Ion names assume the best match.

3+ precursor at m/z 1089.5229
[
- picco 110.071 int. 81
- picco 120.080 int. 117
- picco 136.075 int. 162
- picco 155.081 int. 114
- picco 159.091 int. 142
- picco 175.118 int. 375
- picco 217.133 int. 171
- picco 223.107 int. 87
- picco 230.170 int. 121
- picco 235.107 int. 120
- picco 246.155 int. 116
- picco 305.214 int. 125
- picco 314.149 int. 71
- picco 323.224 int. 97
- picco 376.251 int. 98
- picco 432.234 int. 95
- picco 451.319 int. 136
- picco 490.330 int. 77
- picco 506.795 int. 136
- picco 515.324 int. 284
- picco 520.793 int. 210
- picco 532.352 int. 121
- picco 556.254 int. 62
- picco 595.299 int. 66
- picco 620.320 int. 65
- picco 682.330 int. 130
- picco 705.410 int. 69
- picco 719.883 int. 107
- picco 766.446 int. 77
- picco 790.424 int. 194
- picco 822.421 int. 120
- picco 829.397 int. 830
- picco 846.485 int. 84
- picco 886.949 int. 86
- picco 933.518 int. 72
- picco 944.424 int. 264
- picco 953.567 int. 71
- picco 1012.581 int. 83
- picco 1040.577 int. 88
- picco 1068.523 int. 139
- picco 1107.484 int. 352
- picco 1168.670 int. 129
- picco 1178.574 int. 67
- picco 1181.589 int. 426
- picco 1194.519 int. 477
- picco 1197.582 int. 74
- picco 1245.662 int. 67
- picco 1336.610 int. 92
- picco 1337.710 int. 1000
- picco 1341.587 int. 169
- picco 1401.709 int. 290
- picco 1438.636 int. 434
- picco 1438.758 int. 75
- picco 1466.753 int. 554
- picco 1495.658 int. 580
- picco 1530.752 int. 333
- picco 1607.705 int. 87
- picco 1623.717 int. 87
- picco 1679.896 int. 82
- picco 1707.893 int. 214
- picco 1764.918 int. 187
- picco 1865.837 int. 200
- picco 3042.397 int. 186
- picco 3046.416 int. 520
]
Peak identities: b10-CH4SO at 1337.71, y6 at 829.40, y12 at 1495.66, b11-CH4SO at 1466.75, y9 at 1194.52, y11 at 1438.64, y1 at 175.12, y8 at 1107.48, b11 at 1530.75, b10 at 1401.71, b2-NH3 at 515.32, y7 at 944.42, b13-CH4SO at 1707.89, b7^2 at 520.79, y15 at 1865.84, b14-CH4SO at 1764.92, y10 at 1341.59, imm(Y) at 136.08, imm(W) at 159.09, y5 at 682.33, intact tag at 305.21, b2 at 532.35, b12^2 at 822.42, int(FS) at 235.11, imm(F) at 120.08, y2 at 246.16, int(PG) at 155.08, b1 at 376.25, y3 at 432.23, b7 at 1040.58, y13 at 1623.72, a7 at 1012.58, b5-NH3 at 766.45, y4 at 595.30
ID: [+304.2071]-ARPPGQEM[+15.9949]VDELQGPFSYDFSYWAR - firm, 99%
Modified residues: a TMTpro tag on the N-terminus and oxidation on M8
Formula: C142[13C]7H213N35[15N]2O44S
Mass error: +0.2 ppm
Explained intensity: 70%
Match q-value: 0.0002
Protein match: BOS complex subunit NOMO1 (Nomo1, Q6GQT9)
Protein positions: 726-750
Order not shown by the fragments: P3-E7, M8-D10

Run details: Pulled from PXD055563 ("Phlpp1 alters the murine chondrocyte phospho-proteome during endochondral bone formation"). The sample comes from Mus musculus. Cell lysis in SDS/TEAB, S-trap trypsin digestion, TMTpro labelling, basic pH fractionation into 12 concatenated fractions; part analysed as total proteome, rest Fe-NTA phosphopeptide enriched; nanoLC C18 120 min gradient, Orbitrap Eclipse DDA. Sample details: material: chondrocytes; extract: total protein (unenriched); fraction: 03. The protease used was trypsin.